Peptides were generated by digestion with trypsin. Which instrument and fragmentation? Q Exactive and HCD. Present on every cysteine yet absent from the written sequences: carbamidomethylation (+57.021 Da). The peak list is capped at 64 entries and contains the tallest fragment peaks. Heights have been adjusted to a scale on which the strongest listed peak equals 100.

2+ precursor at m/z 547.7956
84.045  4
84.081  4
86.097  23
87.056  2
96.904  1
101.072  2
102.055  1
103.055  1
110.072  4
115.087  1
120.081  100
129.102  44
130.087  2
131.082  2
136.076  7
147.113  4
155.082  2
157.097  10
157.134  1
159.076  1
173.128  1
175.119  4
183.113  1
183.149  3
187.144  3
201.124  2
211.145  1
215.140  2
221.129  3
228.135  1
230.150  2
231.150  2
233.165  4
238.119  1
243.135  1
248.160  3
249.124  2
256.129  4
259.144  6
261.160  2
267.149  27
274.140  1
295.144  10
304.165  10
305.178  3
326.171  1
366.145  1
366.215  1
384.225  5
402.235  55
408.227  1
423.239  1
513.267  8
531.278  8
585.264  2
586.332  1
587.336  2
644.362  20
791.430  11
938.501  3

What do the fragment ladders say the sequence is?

Precursor neutral mass is 1093.577 Da (m/z 547.7956, charge state 2+).

Reading from the C-terminal end, the y series starts at water plus a proton (19.018):
y1 147.113: +128.095 = K
y2 248.160: +101.047 = T
y4 402.235: +154.075 = a mass that would fit G + P
y5 531.278: +129.043 = E
y6 644.362: +113.084 = L/I
y7 791.430: +147.068 = F
y8 938.501: +147.071 = F
Mass difference, last y ion to MH+: 156.08 = a mass that would fit R, or G + V

b ions in order from the N-terminus, measured from a proton (1.007):
b ion 157.097: +156.090 = a mass that would fit R, or G + V
b ion 304.165: +147.068 = F

What the steps support is [gap 156.090]FFLE[gap 154.075]TK; they leave the rest open. Any L could be I.

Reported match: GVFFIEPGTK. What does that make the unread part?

- GV: calculated 156.090, observed 156.090
- PG: calculated 154.074, observed 154.075
The peptide's calculated mass is 1093.581 Da.

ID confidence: 0.99
Fragment assignments:
imm. E-H2O	84.05
imm. K-NH3	84.08
imm. L/I	86.10
imm. E	102.06
imm. F	120.08
a2+	129.10
y1-NH3+	130.09
GT-CO internal	131.08
y1+	147.11
PG internal	155.08
b2+	157.10
GT internal	159.08
IE-CO internal	215.14
y2-H2O+	230.15
FI-CO internal	233.17
PGT-H2O internal	238.12
IE internal	243.14
y2+	248.16
PGT internal	256.13
FI internal	261.16
FF-CO internal	267.15
FF internal	295.14
b3+	304.17
y4-H2O+	384.23
y4+	402.24
FFI internal	408.23
y5-H2O+	513.27
y5+	531.28
y6+	644.36
y7+	791.43
y8+	938.50